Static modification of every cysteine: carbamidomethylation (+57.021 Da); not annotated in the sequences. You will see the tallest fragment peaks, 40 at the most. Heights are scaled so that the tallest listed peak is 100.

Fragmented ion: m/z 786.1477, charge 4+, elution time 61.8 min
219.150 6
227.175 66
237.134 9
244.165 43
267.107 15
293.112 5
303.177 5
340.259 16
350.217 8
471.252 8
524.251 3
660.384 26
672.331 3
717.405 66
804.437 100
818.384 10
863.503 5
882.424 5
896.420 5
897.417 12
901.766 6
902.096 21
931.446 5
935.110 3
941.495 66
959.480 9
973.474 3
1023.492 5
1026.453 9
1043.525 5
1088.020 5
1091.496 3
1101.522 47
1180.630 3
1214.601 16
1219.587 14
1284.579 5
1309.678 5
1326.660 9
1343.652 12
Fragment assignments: 303.177 [y2 +QR]; 660.384 [y5 +PLF]; 717.405 [y6 +G]; 804.437 [y7 +S]; 941.495 [y8 +H]; 471.252 [y8^2]; 1101.522 [y9 +C]; 1214.601 [y10 +L]; 1343.652 [y11 +E]; 672.331 [y11^2]; 818.384 [y13^2 +YE]; 897.417 [y15^2 +GT]; 1026.453 [y17^2 +EE]; 227.175 [b2 +IL]; 340.259 [b3 +L]; 863.503 [b8]; 237.134 [int. VH]; 267.107 [int. HE]; 293.112 [int. YE]; 350.217 [int. LVH]
Call: ILLVHEGTVKEEGTYEELCHSGPLFQR - near certain, 99%
Modifications: only the fixed ones; Elemental formula: C139H217N37O44S; Monoisotopic mass: 3140.5601 Da; Intensity explained: 76%; Bonds covered: 14 of 26; Neutral mass: 3140.562 Da

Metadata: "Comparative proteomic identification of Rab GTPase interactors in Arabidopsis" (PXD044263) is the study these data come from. The sample was obtained from Arabidopsis thaliana. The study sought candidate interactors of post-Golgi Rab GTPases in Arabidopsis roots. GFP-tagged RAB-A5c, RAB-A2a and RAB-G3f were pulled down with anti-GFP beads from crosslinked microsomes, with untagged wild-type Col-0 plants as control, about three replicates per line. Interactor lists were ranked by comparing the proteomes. Liquid-grown seedling roots treated with NAA; DTSSP crosslinking, microsome solubilisation in CHAPS, anti-GFP magnetic bead co-IP; short SDS-PAGE, in-gel trypsin digestion; C18 nanoLC 60 min gradient, Q Exactive HF, top-12 HCD. Digestion protease: trypsin.